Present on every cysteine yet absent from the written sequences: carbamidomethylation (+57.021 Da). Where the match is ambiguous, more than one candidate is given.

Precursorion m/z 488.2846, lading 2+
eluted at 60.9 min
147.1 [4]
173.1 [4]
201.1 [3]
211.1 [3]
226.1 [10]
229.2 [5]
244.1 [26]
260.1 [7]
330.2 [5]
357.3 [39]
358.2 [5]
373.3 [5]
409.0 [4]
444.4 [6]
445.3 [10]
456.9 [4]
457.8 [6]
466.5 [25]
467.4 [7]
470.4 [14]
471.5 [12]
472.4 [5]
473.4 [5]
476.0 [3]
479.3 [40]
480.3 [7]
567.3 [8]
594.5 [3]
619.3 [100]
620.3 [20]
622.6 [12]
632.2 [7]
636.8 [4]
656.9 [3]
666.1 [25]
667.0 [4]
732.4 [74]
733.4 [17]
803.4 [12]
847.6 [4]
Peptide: RLSFDLPK (0.98)
Elemental formula: C45H74N12O12 | Share of listed intensity explained: 59% | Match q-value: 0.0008 | From protein: DNA-entry nuclease inhibitor (nin, P12669) | Residues: 96-103 | Organism: Bacillus subtilis | Order not shown by the fragments: R1-S3, F4-L6
Fragment matches:
- y1+, 147.1
- y2-H2O+, 226.1
- y2+, 244.1
- y3+ or b3+, 357.3
- parent-H2O++, 479.3
- y5+, 619.3
- y5+ M+1, 620.3
- b6+, 732.4
- b6+ M+1, 733.4

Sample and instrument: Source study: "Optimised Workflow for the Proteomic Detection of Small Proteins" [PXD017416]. In terms of species, the sample is from Bacillus subtilis subsp. subtilis str. 168. The sample: strain: 168 trp+; material: cells; extract: Lys-C digest; method: LTQ Orbitrap Elite, CID. Peptides were fragmented with CID. Fragment masses are of low resolution, good to about 0.5 m/z.